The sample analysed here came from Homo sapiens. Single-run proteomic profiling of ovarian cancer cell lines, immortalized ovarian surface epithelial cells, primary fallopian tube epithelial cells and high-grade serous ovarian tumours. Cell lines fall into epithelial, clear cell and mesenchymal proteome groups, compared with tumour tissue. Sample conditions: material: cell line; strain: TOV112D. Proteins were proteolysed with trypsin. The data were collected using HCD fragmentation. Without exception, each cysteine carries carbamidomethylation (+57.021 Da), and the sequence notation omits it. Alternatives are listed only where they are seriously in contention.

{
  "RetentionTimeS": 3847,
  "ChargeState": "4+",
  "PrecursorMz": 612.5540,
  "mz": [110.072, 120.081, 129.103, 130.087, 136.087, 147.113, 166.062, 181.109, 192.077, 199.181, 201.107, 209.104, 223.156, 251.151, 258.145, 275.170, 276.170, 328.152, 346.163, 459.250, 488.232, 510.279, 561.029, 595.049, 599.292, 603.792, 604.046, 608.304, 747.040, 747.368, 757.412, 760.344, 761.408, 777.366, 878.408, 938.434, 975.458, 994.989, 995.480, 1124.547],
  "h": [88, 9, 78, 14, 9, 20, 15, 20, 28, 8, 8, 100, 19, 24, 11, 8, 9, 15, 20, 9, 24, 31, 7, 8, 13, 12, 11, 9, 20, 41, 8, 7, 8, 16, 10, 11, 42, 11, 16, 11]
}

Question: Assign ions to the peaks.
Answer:
* 147.113 = y1
* 275.170 = y2
* 747.368 = y6
* 878.408 = y7
* 975.458 = y8
* 488.232 = y8^2
* 777.366 = y13^2
* 938.434 = y17^2
* 994.989 = y18^2
* 747.040 = y20^3
* 209.104 = b2
* 346.163 = b3
* 459.250 = b4
* 757.412 = b8
* 599.292 = b12^2
* 129.103 = y1-H2O
* 130.087 = y1-NH3
* 258.145 = y2-NH3
* 328.152 = b3-H2O
* 181.109 = a2
* 608.304 = precursor-NH3^4
* 223.156 = internal HL-CO
* 251.151 = internal HL
* 276.170 = internal FK
* 110.072 = H immonium
* 120.081 = F immonium

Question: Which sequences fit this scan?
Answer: AHHLIGAGHSSEFKPMTQNEQK (high, 99%)

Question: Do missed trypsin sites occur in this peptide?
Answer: There are none.

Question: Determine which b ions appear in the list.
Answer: b2, b3, b4, b8 and b12.

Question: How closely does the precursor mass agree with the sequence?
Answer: A theoretical m/z of 612.5526 puts the error at +2.3 ppm.

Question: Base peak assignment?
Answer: Ion b2 is the peak at m/z 209.104: the first 2 residues (AH), charge 1+.